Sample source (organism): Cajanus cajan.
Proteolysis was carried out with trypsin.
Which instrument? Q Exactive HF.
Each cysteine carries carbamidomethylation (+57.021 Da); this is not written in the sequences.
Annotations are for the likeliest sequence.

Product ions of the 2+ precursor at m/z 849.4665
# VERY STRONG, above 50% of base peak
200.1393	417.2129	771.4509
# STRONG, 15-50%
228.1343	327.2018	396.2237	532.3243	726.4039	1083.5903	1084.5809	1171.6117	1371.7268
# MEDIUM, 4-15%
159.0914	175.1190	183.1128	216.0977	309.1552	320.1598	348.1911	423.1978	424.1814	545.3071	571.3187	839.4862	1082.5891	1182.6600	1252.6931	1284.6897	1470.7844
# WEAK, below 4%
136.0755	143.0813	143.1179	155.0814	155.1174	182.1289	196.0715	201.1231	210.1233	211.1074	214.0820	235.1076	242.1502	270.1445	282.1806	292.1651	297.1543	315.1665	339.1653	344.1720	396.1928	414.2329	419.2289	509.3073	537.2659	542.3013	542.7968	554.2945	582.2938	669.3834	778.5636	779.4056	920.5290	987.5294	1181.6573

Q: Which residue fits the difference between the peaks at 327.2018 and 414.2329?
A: Observed 87.0311, residue mass 87.0320, matched to serine (S).

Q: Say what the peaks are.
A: 175.12 = y1, 771.45 = y6, 987.53 = y8, 1084.58 = y9, 542.80 = y9++, 1171.61 = y10, 1284.69 = y11, 1371.73 = y12, 1470.78 = y13, 228.13 = b2, 327.20 = b3, 414.23 = b4, 344.17 = y2-NH3, 210.12 = b2-H2O, 211.11 = b2-NH3, 396.22 = b4-H2O, 509.31 = b5-H2O, 200.14 = a2, 183.11 = int SL-H2O, 201.12 = int SL, 159.09 = imm. W

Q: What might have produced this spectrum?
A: NIVSLSPTDPSLIWR (prob. 99%)

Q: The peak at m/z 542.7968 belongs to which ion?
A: The ion y9++ accounts for m/z 542.7968: the last 9 residues (PTDPSLIWR), charge 2+.